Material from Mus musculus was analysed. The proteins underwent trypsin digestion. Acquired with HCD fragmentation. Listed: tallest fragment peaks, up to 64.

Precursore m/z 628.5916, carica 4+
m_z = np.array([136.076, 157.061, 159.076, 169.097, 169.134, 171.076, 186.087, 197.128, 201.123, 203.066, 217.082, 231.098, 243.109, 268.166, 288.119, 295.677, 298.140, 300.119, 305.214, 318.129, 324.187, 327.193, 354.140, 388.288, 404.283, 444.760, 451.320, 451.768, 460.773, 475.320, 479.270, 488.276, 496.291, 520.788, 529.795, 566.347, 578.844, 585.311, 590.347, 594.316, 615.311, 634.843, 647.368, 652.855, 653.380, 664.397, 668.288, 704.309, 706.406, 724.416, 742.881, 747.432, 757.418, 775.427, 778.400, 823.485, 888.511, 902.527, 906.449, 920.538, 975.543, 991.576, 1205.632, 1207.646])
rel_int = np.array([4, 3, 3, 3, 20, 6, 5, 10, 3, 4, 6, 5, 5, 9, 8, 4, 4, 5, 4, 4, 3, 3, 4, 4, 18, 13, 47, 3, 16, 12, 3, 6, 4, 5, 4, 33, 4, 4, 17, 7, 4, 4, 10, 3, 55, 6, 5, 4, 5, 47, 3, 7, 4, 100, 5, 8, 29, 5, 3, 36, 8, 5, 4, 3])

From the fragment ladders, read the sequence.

Taking the precursor at m/z 628.5916 with its charge of 4+, we get a neutral mass of 2510.337 Da.

For the y series, read from the C-terminus and start from water plus a proton (19.018):
y1 451.320: +432.302 = K(+304.21)
y2 566.347: +115.027 = D
y3 653.380: +87.033 = S
y4 724.416: +71.036 = A
y5 823.485: +99.069 = V
y6 920.538: +97.053 = P
y7 991.576: +71.038 = A
y9 1207.646: +216.070 = possibly D + T, or E + S (order not shown)
From the final y ion to the full peptide (MH+): 1303.70 = unidentified residues

b series, read from the N-terminus, beginning at a proton (1.007):
b1 404.283: +403.276 = V with the terminal +304.21
b2 475.320: +71.037 = A
b3 590.347: +115.027 = D
b4 647.368: +57.021 = G
b5 775.427: +128.059 = Q
b6 888.511: +113.084 = L/I
b7 975.543: +87.032 = S
b9 1205.632: +230.089 = possibly E + T, or M + V (order not shown)

The complement of y 1207.646 lies 99.07 from b 1205.632: V

So far the sequence reads (+304.21)-VADGQLS<230.089>V<216.070>APVASDK(+304.21), with masses in place of the unread parts. Mass does not tell L from I, so L stands for either.

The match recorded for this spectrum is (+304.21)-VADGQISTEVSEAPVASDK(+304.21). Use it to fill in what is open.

The gap of 230.089 is TE, calculated 230.090.
The gap of 216.070 is SE, calculated 216.075.
Calculated mass 2510.336 Da; observed 2510.337 Da.

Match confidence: 0.99
Annotated peaks:
  451.320 y1 +K(+304.21)
  566.347 y2 +D
  653.380 y3 +S
  327.193 y3++
  724.416 y4 +A
  823.485 y5 +V
  920.538 y6 +P
  460.773 y6++
  991.576 y7 +A
  496.291 y7++
  1207.646 y9 +SE
  404.283 b1 +(+304.21)-V
  475.320 b2 +A
  590.347 b3 +D
  647.368 b4 +G
  775.427 b5 +Q
  888.511 b6 +I
  975.543 b7 +S
  1205.632 b9 +TE
  706.406 y4-H2O
  902.527 y6-H2O
  451.768 y6-H2O++
  757.418 b5-H2O
  747.432 a5
  159.076 internal AS
  169.097 internal AP
  169.134 internal PV-CO
  186.087 internal GQ
  197.128 internal PV
  201.123 internal IS
  203.066 internal SD
  217.082 internal SE
  231.098 internal TE
  268.166 internal APV
  288.119 internal SEA
  298.140 internal EAP
  300.119 internal STE-H2O
  318.129 internal STE
  305.214 tag ion